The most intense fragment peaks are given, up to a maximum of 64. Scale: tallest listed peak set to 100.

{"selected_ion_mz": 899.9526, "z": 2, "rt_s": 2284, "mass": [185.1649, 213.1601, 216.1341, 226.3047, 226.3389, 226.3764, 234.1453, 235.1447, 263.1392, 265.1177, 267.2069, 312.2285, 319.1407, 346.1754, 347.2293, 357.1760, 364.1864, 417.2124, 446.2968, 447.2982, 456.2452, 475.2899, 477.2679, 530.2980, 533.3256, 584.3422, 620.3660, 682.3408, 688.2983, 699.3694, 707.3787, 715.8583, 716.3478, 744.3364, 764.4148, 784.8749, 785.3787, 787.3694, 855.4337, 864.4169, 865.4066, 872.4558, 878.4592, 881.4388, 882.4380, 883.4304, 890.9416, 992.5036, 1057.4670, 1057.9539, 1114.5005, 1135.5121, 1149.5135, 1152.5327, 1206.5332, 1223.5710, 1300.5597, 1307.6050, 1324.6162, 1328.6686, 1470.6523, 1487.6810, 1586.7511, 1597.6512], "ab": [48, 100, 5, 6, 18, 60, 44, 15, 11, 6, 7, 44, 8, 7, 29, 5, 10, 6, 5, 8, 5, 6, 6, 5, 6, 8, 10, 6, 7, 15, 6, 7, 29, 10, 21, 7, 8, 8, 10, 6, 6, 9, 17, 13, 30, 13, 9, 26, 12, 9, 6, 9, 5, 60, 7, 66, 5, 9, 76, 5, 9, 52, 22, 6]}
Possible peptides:
1. IVVYTAC[Carbamidomethyl]NNGSSSVISK [very high]
Modified residues: carbamidomethylation on C7; Formula: C76H127N21O27S; Error: -1.4 ppm; Matched intensity: 67%; Backbone bonds with an ion: 13 of 16; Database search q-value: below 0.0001; Order not shown by the fragments: I1-V2, G10-S11, S16-K17
Annotation:
* 185.1649 = a2+
* 213.1601 = b2+
* 216.1341 = y2-H2O+
* 234.1453 = y2+
* 235.1447 = int(VY-CO)
* 263.1392 = int(VY)
* 265.1177 = int(YT)
* 312.2285 = b3+
* 346.1754 = int(VYT-H2O)
* 347.2293 = y3+
* 364.1864 = int(VYT)
* 446.2968 = y4+
* 447.2982 = a4+
* 475.2899 = b4+
* 533.3256 = y5+
* 620.3660 = y6+
* 764.4148 = y8+
* 784.8749 = y15-H2O++
* 785.3787 = y15-H2O++ 13C
* 878.4592 = y9+
* 890.9416 = p-H2O++
* 992.5036 = y10+
* 1135.5121 = y11-NH3+
* 1152.5327 = y11+
* 1206.5332 = y12-NH3+
* 1223.5710 = y12+
* 1324.6162 = y13+
* 1470.6523 = y14-NH3+
* 1487.6810 = y14+
* 1586.7511 = y15+

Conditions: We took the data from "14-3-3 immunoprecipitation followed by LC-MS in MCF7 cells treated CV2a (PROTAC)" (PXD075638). This one is from Homo sapiens. Conditions of this sample: strain: MCF7; material: cells; extract: pan-14-3-3 immunoprecipitation. Cleavage enzyme: trypsin. Mass spectrometer Orbitrap Exploris 480, fragmentation HCD.